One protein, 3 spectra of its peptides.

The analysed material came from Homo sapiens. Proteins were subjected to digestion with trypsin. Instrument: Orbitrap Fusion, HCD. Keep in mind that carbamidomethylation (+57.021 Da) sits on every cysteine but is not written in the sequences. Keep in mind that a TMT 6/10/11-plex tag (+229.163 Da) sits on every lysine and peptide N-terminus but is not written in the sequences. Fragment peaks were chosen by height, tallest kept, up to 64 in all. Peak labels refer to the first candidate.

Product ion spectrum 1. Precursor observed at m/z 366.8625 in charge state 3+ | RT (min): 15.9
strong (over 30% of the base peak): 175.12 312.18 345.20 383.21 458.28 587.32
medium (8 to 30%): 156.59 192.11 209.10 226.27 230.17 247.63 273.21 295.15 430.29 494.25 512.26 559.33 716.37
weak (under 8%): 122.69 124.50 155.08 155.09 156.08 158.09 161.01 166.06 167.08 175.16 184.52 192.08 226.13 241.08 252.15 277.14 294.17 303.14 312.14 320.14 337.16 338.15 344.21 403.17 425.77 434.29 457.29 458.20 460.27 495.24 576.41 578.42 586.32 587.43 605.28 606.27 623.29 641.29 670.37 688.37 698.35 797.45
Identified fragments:
* 175.12 = y1
* 312.18 = y2
* 156.59 = y2 2+
* 383.21 = y3
* 192.11 = y3 2+
* 512.26 = y4
* 641.29 = y5
* 345.20 = b1
* 458.28 = b2
* 587.32 = b3
* 716.37 = b4
* 158.09 = y1-NH3
* 295.15 = y2-NH3
* 494.25 = y4-H2O
* 247.63 = y4-H2O 2+
* 623.29 = y5-H2O
* 698.35 = b4-H2O
* 430.29 = a2
* 559.33 = a3
* 688.37 = a4
* 209.10 = internal-AH
* 320.14 = internal-EAH-H2O
* 338.15 = internal-EAH
* 230.17 = whole tag
Plausible peptides:
1. DLEEAHR, 99%

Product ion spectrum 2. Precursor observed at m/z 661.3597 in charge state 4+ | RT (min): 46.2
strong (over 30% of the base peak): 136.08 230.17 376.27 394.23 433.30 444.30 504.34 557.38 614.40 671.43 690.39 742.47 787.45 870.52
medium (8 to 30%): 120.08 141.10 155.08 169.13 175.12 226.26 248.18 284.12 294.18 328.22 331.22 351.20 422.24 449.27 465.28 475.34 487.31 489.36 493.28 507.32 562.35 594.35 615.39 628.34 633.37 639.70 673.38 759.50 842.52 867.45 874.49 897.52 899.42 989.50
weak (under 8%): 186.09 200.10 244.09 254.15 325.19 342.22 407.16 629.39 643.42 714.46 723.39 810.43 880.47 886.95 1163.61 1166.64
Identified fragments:
* 376.27 = y1
* 504.34 = y2
* 633.37 = y3
* 690.39 = y4
* 787.45 = y5
* 394.23 = y5 2+
* 874.49 = y6
* 989.50 = y7
* 886.95 = y15 2+
* 331.22 = b1
* 444.30 = b2
* 557.38 = b3
* 671.43 = b4
* 742.47 = b5
* 870.52 = b6
* 487.31 = y2-NH3
* 673.38 = y4-NH3
* 842.52 = a6
* 155.08 = internal-PG
* 186.09 = internal-NA
* 200.10 = internal-AQ
* 244.09 = internal-QD
* 254.15 = internal-PVG
* 284.12 = internal-PGE
* 294.18 = internal-PPV
* 325.19 = internal-PVGA
* 351.20 = internal-PPVG
* 407.16 = internal-YQD
* 422.24 = internal-QPPV
* 493.28 = internal-PPVGAA
* 136.08 = imm(Y)
* 230.17 = whole tag
Plausible peptides:
1. TLLNAQPPVGAAYQDSPGEQK, 99%

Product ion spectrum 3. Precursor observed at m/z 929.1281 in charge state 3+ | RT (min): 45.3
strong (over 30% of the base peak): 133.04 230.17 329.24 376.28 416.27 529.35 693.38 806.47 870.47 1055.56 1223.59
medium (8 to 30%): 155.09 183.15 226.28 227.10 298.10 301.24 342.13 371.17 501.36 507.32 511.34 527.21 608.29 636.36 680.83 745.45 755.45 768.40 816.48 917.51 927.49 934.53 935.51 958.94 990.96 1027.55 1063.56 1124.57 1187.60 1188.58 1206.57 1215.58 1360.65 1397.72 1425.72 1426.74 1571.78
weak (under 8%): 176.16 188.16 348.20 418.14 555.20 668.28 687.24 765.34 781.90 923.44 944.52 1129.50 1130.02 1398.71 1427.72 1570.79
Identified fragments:
* 376.28 = y1
* 507.32 = y2
* 636.36 = y3
* 693.38 = y4
* 806.47 = y5
* 934.53 = y6
* 1063.56 = y7
* 1223.59 = y8
* 1360.65 = y9
* 680.83 = y9 2+
* 1570.79 = y11
* 329.24 = b1
* 416.27 = b2
* 529.35 = b3
* 755.45 = b5
* 870.47 = b6
* 927.49 = b7
* 1055.56 = b8
* 1215.58 = b9
* 1425.72 = b11
* 781.90 = b12 2+
* 1206.57 = y8-NH3
* 511.34 = b3-H2O
* 301.24 = a1
* 501.36 = a3
* 1187.60 = a9
* 1397.72 = a11
* 923.44 = precursor-NH3 3+
* 227.10 = internal-PE
* 298.10 = internal-HC
* 342.13 = internal-PED
* 348.20 = internal-PLH
* 371.17 = internal-CPL
* 418.14 = internal-CEQ
* 527.21 = internal-PEDGQ
* 555.20 = internal-HCEQ
* 687.24 = internal-PEDGQC
* 765.34 = internal-PLHCEQ
* 133.04 = imm(C(cam))
* 230.17 = whole tag
* 1571.78 = y11 isotope
Plausible peptides:
1. VSLPEDGQCPLHCEQIGEMK, 99%

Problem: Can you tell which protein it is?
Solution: CDK5 regulatory subunit-associated protein 2 (CDK5RAP2, Q96SN8).